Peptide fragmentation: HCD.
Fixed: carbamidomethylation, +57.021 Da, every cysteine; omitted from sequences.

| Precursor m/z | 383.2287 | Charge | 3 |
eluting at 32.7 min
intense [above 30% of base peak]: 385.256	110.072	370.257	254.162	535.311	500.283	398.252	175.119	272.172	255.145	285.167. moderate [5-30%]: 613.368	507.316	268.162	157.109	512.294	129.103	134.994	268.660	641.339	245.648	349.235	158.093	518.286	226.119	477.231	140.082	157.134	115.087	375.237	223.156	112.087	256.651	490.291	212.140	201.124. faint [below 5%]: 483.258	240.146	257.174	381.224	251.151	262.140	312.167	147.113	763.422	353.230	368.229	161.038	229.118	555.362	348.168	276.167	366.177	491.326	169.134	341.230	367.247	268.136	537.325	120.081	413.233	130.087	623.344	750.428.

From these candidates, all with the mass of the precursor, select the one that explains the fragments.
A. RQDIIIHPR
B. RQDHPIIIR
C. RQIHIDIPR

Answer: C

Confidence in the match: 0.99
Annotated peaks: 110.07 is imm(H), 112.09 is imm(R-NH3), 157.11 is y1-H2O, 158.09 is y1-NH3, 175.12 is y1, 201.12 is int(ID-CO), 223.16 is int(IH-CO), 229.12 is int(ID), 251.15 is int(IH), 254.16 is y2-H2O, 255.15 is y2-NH3, 257.17 is a2, 268.16 is b4^2, 272.17 is y2, 285.17 is b2, 366.18 is int(HID), 367.25 is y3-H2O, 368.23 is y3-NH3, 370.26 is a3, 381.22 is b3-NH3, 385.26 is y3, 398.25 is b3, 483.26 is y4-NH3, 500.28 is y4, 507.32 is a4, 518.29 is b4-NH3, 535.31 is b4, 613.37 is y5, 750.43 is y6, 763.42 is b6